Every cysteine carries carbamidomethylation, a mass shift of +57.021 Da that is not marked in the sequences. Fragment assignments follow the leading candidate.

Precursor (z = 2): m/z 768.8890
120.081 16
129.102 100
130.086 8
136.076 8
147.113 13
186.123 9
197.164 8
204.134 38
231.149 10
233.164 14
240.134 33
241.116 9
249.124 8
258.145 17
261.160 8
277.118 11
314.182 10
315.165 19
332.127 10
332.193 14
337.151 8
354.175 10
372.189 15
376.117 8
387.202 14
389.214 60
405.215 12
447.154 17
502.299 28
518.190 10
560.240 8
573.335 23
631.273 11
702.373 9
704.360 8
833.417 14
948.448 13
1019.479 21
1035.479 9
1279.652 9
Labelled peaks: 147.11 [y1+ +K]; 204.13 [y2+ +G]; 332.19 [y3+ +Q]; 389.21 [y4+ +G]; 502.30 [y5+ +L]; 573.34 [y6+ +A]; 702.37 [y7+ +E]; 833.42 [y8+ +M]; 948.45 [y9+ +D]; 1019.48 [y10+ +A]; 258.15 [b2+ +KE]; 405.22 [b3+ +F]; 704.36 [b6+ +LAD]; 1035.48 [b9+ +MEA]; 129.10 [y1-H2O+]; 130.09 [y1-NH3+]; 186.12 [y2-H2O+]; 314.18 [y3-H2O+]; 315.17 [y3-NH3+]; 372.19 [y4-NH3+]; 240.13 [b2-H2O+]; 241.12 [b2-NH3+]; 387.20 [b3-H2O+]; 233.16 [FL-CO internal]; 249.12 [EF-CO internal]; 261.16 [FL internal]; 277.12 [EF internal]; 332.13 [MEA internal]; 376.12 [DME internal]; 447.15 [ADME internal]; 120.08 [Imm-F]
ID: KEFLADMEALGQGK
P(correct): 99%
Other contenders: none in contention
Elemental formula: C67H109N17O22S | Calculated monoisotopic mass: 1535.7654 Da | Precursor error: -1.3 ppm | Cleavages seen: 12 of 13 | Neutral mass: 1535.763 Da | Stretches of unproven order: K1-E2

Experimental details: The sample: run type: standard. Acquired with HCD fragmentation. No biological sample was used; the peptides were synthesised.